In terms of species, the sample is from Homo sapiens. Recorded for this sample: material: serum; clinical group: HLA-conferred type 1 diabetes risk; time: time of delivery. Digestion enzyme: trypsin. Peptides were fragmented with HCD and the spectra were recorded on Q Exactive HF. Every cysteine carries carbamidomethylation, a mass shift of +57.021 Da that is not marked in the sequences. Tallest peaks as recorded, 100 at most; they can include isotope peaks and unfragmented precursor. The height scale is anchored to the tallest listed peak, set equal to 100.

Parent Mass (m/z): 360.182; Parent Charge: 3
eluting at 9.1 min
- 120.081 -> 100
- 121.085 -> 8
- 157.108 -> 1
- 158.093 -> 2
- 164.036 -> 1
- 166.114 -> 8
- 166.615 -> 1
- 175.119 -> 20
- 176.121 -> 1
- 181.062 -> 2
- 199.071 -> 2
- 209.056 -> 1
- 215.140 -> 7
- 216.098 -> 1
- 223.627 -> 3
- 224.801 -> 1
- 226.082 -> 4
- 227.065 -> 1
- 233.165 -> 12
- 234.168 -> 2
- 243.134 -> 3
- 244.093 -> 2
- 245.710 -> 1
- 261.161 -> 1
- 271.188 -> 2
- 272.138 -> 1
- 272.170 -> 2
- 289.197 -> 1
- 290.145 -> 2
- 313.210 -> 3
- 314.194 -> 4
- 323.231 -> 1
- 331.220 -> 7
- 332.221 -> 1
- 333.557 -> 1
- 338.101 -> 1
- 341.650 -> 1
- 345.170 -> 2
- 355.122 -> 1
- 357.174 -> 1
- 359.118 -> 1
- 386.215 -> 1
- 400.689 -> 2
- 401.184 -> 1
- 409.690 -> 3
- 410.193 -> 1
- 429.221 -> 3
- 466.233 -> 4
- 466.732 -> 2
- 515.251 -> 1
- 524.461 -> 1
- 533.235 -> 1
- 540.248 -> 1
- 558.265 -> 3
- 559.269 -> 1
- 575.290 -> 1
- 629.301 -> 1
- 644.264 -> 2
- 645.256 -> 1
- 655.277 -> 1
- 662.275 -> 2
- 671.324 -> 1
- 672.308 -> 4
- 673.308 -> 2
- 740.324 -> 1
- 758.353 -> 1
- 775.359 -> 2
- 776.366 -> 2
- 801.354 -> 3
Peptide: FLENEDRR
Confidence: almost certain, 99%
Theoretical neutral mass: 1077.5203 Da; Bond coverage: 7 of 7; Organism: Homo sapiens; Precursor neutral mass: 1077.524 Da; Order not shown by the fragments: none
Peak assignments: imm. F 120.081; imm. F isotope 121.085; y1-H2O 157.108; y1-NH3 158.093; y2^2 166.114; y2^2 isotope 166.615; y1 175.119; y1 isotope 176.121; int. LE-CO 215.140; int. EN-CO 216.098; y3^2 223.627; int. EN-H2O 226.082; a2 233.165; a2 isotope 234.168; int. LE 243.134; int. EN 244.093; b2 261.161; y2-H2O 313.210; y2-NH3 314.194; y2 331.220; y2 isotope 332.221; y5^2 345.170; int. LEN 357.174; int. NED 359.118; y6-H2O^2 400.689; y6^2 409.690; y6^2 isotope 410.193; y3-NH3 429.221; y7^2 466.233; y7^2 isotope 466.732; y4-NH3 558.265; y4-NH3 isotope 559.269; y4 575.290; y5-H2O 671.324; y5-NH3 672.308; y5-NH3 isotope 673.308; y6-NH3 801.354